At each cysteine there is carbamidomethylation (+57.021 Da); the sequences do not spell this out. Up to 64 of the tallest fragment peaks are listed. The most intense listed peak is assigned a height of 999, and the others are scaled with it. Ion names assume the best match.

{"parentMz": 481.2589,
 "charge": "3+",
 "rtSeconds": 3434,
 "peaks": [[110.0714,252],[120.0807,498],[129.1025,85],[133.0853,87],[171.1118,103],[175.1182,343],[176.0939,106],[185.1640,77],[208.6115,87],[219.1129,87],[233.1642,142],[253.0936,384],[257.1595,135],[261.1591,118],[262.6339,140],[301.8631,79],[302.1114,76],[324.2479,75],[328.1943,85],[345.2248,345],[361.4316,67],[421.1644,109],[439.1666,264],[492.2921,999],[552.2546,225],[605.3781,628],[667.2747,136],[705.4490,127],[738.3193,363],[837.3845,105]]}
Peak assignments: 110.07 = immonium H; 120.08 = immonium F; 171.11 = internal-AV; 175.12 = y1; 219.11 = internal-FA; 233.16 = internal-LF-CO; 253.09 = b2; 257.16 = y2-NH3; 261.16 = internal-LF; 302.11 = internal-DW; 328.19 = y3-NH3; 345.22 = y3; 421.16 = b3-H2O; 439.17 = b3; 492.29 = y4; 552.25 = b4; 605.38 = y5; 667.27 = b5; 738.32 = b6; 837.38 = b7
Call: HDWLN(deam)AVLFAVR (0.99)
Molecular formula: C68H100N18O17; Monoisotopic mass: 1440.7514 Da; Intensity explained: 85%; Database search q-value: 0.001; Neutral mass: 1440.755 Da

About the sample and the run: Digestion protease: trypsin. The fragmentation method was HCD, and the measurements were made on Q Exactive.